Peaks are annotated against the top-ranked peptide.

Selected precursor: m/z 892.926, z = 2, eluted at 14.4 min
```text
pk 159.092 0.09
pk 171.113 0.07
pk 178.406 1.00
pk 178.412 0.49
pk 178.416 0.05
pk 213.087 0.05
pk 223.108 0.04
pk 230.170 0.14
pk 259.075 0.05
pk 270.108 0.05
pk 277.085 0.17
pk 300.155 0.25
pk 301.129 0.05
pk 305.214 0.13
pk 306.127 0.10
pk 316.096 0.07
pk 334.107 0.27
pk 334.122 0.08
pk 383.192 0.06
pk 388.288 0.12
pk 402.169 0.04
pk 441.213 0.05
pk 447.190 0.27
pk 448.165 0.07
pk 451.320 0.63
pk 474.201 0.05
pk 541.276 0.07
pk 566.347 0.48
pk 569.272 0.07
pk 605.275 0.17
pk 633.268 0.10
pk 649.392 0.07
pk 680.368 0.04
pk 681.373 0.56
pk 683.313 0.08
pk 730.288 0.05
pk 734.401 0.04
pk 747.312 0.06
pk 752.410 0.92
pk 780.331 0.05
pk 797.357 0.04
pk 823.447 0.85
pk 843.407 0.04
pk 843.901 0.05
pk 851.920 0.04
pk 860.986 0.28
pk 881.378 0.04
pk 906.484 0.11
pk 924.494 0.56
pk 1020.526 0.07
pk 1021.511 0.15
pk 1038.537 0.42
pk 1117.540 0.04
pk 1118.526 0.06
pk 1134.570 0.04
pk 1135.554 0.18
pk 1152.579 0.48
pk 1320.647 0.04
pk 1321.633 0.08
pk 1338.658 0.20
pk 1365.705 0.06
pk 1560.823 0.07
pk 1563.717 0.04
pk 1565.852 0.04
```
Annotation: y1 +K[TMTpro] at 451.320, y2 +D at 566.347, y3 +D at 681.373, y4 +A at 752.410, y5 +A at 823.447, y6 +T at 924.494, y7 +N at 1038.537, y8 +N at 1152.579, y9 +W at 1338.658, b2 +LG at 171.113, b3 +E at 300.155, b4 +M[Oxidation] at 447.190, b5 +W at 633.268, b6 +N at 747.312, y4-H2O at 734.401, y6-H2O at 906.484, y7-H2O at 1020.526, y7-NH3 at 1021.511, y8-H2O at 1134.570, y8-NH3 at 1135.554, y9-H2O at 1320.647, y9-NH3 at 1321.633, b4-CH4SO at 383.192, b5-CH4SO at 569.272, b6-CH4SO at 683.313, b6-NH3 at 730.288, b7-CH4SO at 797.357, a5 at 605.275, int EM[Oxidation]-H2O at 259.075, int EM[Oxidation] at 277.085, int WN at 301.129, int M[Oxidation]W-CO at 306.127, int GEM[Oxidation]-H2O at 316.096, int GEM[Oxidation] at 334.107, int M[Oxidation]W at 334.122, int M[Oxidation]WN at 448.165, immonium W at 159.092, intact tag at 305.214
Assignment: LGEM[Oxidation]WNNTAADDK[TMTpro]
Reliability: secure
Formula: C69[13C]7H118N18[15N]2O27S; Calculated monoisotopic mass: 1783.8372 Da; Residues the ladder does not order: L1-G2

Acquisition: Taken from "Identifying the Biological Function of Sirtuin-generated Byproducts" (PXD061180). Organism(s): Homo sapiens. Conditions of this sample: strain: HCT116; material: cell lysate; extract: soluble fraction after 48-58 °C heat gradient; multiplexed treatments: water control, O-acetyl-ADP-ribose, ADP-ribose, nicotinamide, NAD, AMP (1 mM each). The protease here was trypsin. Instrument: Orbitrap Fusion Lumos, HCD.